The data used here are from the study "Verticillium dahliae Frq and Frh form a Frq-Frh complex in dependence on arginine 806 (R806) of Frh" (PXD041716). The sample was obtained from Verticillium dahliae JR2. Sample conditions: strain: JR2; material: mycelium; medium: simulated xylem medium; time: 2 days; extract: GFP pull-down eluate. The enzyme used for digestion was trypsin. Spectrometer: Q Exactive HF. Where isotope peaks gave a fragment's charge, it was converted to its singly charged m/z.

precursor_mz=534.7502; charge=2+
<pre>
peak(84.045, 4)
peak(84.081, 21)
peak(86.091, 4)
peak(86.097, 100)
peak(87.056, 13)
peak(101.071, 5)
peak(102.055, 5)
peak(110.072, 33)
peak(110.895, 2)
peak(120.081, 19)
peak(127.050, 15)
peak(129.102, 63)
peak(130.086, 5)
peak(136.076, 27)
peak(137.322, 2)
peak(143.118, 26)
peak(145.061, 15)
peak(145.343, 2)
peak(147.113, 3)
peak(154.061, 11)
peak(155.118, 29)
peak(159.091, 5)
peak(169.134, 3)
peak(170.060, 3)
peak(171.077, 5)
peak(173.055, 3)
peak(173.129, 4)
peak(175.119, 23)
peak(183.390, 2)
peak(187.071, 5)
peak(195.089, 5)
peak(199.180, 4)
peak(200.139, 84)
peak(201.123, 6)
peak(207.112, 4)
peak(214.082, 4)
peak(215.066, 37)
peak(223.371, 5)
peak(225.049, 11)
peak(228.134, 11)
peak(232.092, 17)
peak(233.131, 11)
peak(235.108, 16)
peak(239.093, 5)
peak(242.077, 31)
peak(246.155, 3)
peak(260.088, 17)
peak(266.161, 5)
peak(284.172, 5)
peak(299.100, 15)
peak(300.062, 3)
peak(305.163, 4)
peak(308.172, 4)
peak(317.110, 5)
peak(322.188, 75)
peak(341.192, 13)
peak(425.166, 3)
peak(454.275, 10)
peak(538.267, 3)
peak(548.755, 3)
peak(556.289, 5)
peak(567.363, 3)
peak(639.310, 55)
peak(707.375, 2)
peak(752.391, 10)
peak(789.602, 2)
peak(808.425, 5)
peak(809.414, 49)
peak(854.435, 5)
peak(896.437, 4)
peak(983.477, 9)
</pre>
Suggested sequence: (cam)-DSGITTDFR
ID confidence: likely, 75%
Other contenders: D(cam)SGITTDFR [unlikely, 15%]
The site of the modification is ambiguous.
Observed mass: 1067.486 Da
Identified fragments (first sequence): imm(L/I) 86.097; y2+ 322.188; y5+ 639.310; y7+ 809.414; b2-H2O+ 242.077; y1+ 175.119; imm(F) 120.081; b2+ 260.088; a2+ 232.092; a1+ 145.061; b3-H2O+ 299.100; y6+ 752.391; b3+ 317.110; y2-NH3+ 305.163; y8+ 896.437; b1+ 173.055; y4+ 538.267